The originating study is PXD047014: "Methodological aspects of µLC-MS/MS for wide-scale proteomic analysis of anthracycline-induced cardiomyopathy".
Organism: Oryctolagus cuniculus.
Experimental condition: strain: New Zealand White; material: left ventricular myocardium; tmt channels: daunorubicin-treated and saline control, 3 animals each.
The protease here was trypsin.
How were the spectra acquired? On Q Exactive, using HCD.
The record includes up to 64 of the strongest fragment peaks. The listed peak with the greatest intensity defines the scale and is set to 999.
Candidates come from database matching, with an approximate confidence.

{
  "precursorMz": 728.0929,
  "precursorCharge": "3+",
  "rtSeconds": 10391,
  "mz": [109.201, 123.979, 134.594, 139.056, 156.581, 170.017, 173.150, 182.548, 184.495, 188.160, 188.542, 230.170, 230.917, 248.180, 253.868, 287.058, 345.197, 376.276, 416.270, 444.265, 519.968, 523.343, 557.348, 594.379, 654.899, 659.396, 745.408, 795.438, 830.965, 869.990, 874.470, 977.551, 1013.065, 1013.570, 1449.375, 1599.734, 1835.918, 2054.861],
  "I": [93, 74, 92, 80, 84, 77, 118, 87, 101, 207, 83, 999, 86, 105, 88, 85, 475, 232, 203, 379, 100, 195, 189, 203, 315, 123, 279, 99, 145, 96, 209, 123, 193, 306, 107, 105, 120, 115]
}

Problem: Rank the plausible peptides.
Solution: (tmt)-DVITTDK(tmt)EEVAFK(tmt) - 99%

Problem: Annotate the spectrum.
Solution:
230.170: tag ion
345.197: b1+
444.265: b2+
654.899: y7++
745.408: b9++
376.276: y1+
874.470: b6+
594.379: y3+
416.270: a2+
523.343: y2+
557.348: b3+